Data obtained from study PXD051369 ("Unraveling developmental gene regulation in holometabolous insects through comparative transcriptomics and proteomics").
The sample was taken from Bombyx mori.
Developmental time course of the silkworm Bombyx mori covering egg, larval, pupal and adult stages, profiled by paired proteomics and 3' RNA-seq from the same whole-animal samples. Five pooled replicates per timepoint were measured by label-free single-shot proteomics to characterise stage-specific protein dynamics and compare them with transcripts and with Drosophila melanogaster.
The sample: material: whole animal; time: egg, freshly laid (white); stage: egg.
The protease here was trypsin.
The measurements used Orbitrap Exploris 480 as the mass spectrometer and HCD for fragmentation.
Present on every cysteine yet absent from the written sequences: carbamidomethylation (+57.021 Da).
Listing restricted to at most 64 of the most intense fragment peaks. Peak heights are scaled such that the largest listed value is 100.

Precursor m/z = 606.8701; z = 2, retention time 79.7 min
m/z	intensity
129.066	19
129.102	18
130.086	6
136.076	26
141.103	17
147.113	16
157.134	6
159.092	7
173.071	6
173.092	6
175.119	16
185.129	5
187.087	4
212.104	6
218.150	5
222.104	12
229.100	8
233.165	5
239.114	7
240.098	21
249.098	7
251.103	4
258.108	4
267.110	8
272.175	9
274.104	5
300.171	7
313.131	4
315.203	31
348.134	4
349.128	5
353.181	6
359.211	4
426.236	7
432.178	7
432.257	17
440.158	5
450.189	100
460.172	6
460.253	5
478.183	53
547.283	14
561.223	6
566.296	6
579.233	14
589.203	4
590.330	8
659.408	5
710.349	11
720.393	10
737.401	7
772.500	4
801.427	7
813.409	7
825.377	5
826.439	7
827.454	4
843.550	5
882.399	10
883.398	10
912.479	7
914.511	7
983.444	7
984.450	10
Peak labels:
147.113 y1 +K
659.408 y6
772.500 y7 +L
129.102 y1-H2O
130.086 y1-NH3
239.114 b2-H2O
240.098 b2-NH3
353.181 b3-NH3
Peptide: QQIALATQLVK
How sure: 90%
Elemental formula: C54H97N15O16 | Monoisotopic mass: 1211.7238 Da | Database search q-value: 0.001 | Protein: T-complex protein 1 subunit epsilon (101743807, A0A8R1WPM8) | Location: 516-526